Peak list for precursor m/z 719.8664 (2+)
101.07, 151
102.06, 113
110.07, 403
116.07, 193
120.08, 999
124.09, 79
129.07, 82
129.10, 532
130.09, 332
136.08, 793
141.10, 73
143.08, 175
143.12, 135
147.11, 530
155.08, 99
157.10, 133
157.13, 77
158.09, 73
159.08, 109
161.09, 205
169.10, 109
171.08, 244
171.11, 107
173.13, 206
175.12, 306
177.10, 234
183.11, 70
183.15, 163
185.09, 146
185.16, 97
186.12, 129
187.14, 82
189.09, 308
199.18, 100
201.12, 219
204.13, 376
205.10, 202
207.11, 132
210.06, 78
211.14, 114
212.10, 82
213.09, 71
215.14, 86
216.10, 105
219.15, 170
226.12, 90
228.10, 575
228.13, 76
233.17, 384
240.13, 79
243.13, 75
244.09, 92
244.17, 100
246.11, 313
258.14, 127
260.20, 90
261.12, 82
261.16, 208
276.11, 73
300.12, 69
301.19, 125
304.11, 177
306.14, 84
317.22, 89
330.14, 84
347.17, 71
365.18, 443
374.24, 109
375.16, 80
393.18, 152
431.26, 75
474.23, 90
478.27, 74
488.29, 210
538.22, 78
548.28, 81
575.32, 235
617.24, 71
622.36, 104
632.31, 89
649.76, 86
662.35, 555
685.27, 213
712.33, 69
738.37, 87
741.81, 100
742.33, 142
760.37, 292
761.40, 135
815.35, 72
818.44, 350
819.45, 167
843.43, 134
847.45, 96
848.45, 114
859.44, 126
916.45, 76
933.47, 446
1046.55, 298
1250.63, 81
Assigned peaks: 120.08 [imm. F], 129.10 [y1-H2O], 130.09 [y1-NH3], 147.11 [y1], 161.09 [a2], 171.08 [b2-H2O], 186.12 [y2-H2O], 189.09 [b2], 204.13 [y2], 228.10 [b3-H2O], 228.13 [internal GGI], 246.11 [b3], 306.14 [internal TGF], 317.22 [y3], 365.18 [a4], 374.24 [y4], 375.16 [b4-H2O], 393.18 [b4], 431.26 [y5], 488.29 [y6], 575.32 [y7], 662.35 [y8], 818.44 [y10], 933.47 [y11], 1046.55 [y12], 1250.63 [y14]
Proposed sequence: STGFLDGVSSGGGIGK
Match confidence: high, 99%
Elemental formula: C61H99N17O23 | Precursor mass error: +5.7 ppm | Matched intensity: 44% | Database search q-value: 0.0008 | From protein: Dimethylglycine dehydrogenase, mitochondrial (CELE_Y37E3.17, A0A486WWC6) | Location: 379-394 | Species: Caenorhabditis elegans | Precursor neutral mass: 1437.718 Da | Specificity: one end was not made by the enzyme

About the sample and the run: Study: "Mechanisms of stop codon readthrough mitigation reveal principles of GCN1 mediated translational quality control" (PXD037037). Organisms in this study: Caenorhabditis elegans and Homo sapiens. Peptides were produced with trypsin as the protease. Recorded with HCD fragmentation (instrument: Q Exactive HF).